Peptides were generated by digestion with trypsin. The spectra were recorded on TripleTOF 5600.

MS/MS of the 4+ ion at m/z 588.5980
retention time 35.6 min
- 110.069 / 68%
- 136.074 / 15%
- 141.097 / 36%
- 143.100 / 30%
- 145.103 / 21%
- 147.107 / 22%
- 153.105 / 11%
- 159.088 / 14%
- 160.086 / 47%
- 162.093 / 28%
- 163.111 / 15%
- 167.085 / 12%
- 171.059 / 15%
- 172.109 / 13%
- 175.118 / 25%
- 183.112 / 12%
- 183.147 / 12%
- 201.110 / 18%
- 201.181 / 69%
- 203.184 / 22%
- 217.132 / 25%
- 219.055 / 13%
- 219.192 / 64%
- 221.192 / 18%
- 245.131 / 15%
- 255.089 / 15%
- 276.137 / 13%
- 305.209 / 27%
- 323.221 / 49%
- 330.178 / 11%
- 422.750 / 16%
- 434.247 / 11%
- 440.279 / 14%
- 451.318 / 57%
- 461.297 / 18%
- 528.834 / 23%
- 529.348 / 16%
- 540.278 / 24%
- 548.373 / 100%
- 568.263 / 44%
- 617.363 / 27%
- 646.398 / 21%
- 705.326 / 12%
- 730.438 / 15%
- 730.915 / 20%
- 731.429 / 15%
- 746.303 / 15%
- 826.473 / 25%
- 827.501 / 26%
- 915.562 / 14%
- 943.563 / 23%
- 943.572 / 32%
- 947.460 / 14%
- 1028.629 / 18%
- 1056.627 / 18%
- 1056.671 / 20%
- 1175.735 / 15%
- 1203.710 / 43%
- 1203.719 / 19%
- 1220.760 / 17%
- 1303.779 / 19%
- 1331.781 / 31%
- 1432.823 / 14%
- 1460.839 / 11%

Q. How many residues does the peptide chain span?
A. It has 15 residues.

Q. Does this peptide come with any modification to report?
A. Yes. To be listed: an iTRAQ 8-plex tag on the N-terminus and an iTRAQ 8-plex tag on K15.

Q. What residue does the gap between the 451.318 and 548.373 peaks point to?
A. The interval measures 97.055 and matches proline (P), residue mass 97.053.

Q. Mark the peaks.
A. {"y(1) +K[iTRAQ8plex]": 451.318, "y(2) +P": 548.373, "b(5)^2+": 422.750, "b(6) +V": 943.563, "b(7)^2+ +I": 528.834, "b(8) +F": 1203.719, "b(9) +Q": 1331.781, "b(10) +E": 1460.839, "b(10)^2+": 730.915, "b(5)-18": 826.473, "a(9)": 1303.779, "a(10)": 1432.823}

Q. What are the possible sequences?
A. [iTRAQ8plex]-ARPNTVIFQEPFVPK[iTRAQ8plex]
Conf.: secure
Other contenders: none in contention